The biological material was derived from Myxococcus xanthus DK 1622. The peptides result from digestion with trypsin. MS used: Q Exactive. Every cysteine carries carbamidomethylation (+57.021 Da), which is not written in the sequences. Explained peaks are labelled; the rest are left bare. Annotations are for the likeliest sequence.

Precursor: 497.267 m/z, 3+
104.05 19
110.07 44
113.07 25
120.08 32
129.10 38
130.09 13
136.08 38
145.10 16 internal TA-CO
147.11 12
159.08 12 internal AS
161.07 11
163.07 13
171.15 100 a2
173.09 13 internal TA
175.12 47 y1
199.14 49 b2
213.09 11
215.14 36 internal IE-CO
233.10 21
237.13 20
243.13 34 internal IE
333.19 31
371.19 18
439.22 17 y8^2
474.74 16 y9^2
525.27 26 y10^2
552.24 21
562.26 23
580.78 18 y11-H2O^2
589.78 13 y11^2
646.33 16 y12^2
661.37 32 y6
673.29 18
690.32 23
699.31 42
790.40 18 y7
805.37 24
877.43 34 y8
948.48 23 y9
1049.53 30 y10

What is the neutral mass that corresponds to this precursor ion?
M = (m/z − 1.00728) × 3 = 1488.779 Da.

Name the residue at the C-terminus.
The residue is arginine (R).

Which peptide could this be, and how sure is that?
VVIETASEGSDVKR
Match probability: 99%

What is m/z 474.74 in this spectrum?
The peak at m/z 474.74 belongs to y9^2, i.e. the last 9 residues (ASEGSDVKR), charge 2+.

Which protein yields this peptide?
FHA domain/tetratricopeptide repeat protein (MXAN_2520, Q1D9D4), residues 680 to 693.